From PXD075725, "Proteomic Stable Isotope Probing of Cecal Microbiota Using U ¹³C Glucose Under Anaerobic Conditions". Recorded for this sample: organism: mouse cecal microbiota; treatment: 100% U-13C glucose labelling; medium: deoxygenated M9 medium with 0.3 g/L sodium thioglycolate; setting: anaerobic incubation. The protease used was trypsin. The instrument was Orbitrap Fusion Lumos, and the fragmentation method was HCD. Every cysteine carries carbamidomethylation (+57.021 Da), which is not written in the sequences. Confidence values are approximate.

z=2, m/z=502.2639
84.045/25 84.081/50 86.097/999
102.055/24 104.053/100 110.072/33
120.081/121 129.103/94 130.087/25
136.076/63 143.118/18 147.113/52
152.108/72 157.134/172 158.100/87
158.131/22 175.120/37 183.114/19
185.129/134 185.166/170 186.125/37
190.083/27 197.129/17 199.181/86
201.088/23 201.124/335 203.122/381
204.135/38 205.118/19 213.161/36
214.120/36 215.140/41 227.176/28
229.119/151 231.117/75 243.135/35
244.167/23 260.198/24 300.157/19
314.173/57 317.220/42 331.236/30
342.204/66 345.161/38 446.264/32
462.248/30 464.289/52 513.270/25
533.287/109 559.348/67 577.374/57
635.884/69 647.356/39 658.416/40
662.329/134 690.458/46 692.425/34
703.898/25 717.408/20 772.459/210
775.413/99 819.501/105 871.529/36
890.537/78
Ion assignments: 84.05 immonium E-H2O, 86.10 immonium L/I, 102.06 immonium E, 175.12 y1, 201.12 a2, 229.12 b2, 342.20 b3, 462.25 y3, 533.29 y4, 662.33 y5, 775.41 y6
Proposed peptide: DLLEAWTR
Confidence: 95%
Mods: none
Calculated mass: 1002.5134 Da
Precursor mass error: -0.2 ppm
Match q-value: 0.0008
Measured neutral mass: 1002.513 Da
Stretches of unproven order: D1-L2, W6-T7
Likely co-fragmented peptide: IAEIIFLGK (2+, m/z 502.31): 147.11 y1, 185.13 b2, 204.14 y2, 314.17 b3, 317.22 y3, 464.29 y4, 577.37 y5, 690.46 y6, 819.50 y7, 890.54 y8